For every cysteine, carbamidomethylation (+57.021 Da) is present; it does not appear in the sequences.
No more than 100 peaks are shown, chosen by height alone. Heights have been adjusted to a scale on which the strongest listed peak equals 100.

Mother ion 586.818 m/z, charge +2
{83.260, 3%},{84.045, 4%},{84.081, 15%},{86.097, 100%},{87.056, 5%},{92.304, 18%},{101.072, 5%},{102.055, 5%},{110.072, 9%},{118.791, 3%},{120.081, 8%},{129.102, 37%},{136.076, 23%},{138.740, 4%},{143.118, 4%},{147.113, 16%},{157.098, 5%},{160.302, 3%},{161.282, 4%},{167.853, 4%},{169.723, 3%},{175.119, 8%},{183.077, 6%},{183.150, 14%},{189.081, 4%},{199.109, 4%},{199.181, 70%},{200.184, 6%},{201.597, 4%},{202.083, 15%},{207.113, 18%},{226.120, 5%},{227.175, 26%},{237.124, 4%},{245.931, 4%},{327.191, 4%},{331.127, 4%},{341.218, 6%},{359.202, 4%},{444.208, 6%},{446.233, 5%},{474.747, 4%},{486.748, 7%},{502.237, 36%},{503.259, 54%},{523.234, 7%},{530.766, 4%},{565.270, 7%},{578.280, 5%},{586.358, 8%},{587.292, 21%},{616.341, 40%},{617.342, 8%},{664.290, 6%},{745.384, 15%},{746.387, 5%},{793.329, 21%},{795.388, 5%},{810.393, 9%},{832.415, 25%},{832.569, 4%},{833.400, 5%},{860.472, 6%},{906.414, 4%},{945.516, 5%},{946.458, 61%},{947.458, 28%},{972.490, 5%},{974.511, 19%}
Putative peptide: LINSELGSPSR
Probability: 0.99
Other contenders: none
Monoisotopic mass: 1171.6197 Da
Matched intensity: 54%
Bonds covered: 8 of 10
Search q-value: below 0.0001
Source protein: Heparan-alpha-glucosaminide N-acetyltransferase (Hgsnat, Q3UDW8)
Measured neutral mass: 1171.621 Da
Residues whose order the peaks leave open: P9-S10
Fragment matches:
- 84.05: imm E-H2O
- 86.10: imm L/I
- 87.06: imm N
- 102.06: imm E
- 175.12: y1
- 199.18: a2
- 200.18: a2 iso1
- 202.08: internal NS
- 227.18: b2
- 331.13: internal NSE
- 341.22: b3
- 359.20: y3
- 444.21: internal INSE
- 446.23: y4
- 503.26: y5
- 616.34: y6
- 617.34: y6 iso1
- 745.38: y7
- 746.39: y7 iso1
- 832.42: y8
- 946.46: y9
- 947.46: y9 iso1

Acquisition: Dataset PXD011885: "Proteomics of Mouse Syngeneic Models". Taxon: Mus musculus. Sample conditions: strain: MC38; tumor type: colorectal cancer; extract: membrane-enriched fraction. The protein sample was treated with trypsin for digestion. Tandem mass spectra were obtained on Q Exactive by means of HCD fragmentation.